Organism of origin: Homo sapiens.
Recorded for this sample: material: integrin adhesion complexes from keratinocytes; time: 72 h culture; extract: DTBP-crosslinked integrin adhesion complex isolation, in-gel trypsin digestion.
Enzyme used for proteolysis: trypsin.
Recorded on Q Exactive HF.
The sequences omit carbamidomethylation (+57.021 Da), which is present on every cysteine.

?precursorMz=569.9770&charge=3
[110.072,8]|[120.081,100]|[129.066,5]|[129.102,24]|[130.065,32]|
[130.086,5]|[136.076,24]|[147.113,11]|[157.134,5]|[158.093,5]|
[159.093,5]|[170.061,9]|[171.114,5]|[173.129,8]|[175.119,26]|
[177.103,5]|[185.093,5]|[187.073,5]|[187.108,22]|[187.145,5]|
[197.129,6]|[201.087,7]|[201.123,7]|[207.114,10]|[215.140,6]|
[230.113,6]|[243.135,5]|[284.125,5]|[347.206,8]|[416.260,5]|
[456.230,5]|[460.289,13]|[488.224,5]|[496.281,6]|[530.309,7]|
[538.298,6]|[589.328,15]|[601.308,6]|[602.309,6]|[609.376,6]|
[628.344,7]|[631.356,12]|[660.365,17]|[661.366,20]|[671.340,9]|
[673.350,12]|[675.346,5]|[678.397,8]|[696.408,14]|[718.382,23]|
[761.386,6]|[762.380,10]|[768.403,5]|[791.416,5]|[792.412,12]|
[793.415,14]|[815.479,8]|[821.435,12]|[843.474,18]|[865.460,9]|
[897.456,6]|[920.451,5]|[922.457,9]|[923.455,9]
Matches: {"RPEILSFFSTNLQR": "firm, 99%"}
Modified residues: none; Calculated mass: 1706.9104 Da; Error: -0.7 ppm; Intensity explained: 35%; Order not shown by the fragments: R1-I4, L12-Q13
Matched peaks: 120.08: immonium F, 158.09: y1-17, 175.12: y1, 416.26: y3, 496.28: b4, 530.31: y4, 609.38: b5, 631.36: y5, 678.40: b6-18, 696.41: b6, 718.38: y6, 815.48: a7, 843.47: b7, 865.46: y7